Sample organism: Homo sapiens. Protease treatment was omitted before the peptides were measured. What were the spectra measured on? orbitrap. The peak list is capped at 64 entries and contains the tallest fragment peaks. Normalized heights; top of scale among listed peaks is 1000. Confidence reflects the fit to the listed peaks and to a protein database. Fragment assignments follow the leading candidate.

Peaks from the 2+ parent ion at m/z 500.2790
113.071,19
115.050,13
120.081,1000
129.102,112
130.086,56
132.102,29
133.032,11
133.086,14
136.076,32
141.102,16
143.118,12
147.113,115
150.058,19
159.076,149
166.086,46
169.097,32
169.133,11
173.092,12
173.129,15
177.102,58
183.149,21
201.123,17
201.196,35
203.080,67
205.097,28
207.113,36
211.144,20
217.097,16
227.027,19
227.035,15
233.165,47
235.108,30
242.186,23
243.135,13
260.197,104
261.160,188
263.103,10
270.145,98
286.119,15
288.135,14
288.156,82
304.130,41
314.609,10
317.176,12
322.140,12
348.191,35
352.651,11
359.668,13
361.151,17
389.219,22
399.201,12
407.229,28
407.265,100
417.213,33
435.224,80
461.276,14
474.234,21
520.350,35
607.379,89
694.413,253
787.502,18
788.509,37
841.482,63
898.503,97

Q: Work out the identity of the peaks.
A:
mz,ion
120.081,F immonium
129.102,y1-H2O+
130.086,y1-NH3+
147.113,y1+
159.076,b2+
173.129,SL-CO internal
177.102,GF-CO internal
201.123,SL internal
205.097,GF internal
207.113,FS-CO internal
217.097,FS-H2O internal
233.165,LF-CO internal
235.108,FS internal
242.186,y2-H2O+
260.197,y2+
261.160,LF internal
270.145,SSL-H2O internal
288.135,b3-H2O+
288.156,SSL internal
304.130,FSS-H2O internal
322.140,FSS internal
348.191,SLF internal
407.265,y3+
435.224,FSSL internal
461.276,SLFL internal
520.350,y4+
607.379,y5+
694.413,y6+
841.482,y7+
898.503,y8+

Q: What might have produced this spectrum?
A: TGFSSLFLK (high, 99%)

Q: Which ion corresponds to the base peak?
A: The ion F immonium gives the peak at m/z 120.081; it corresponds to the immonium ion of phenylalanine.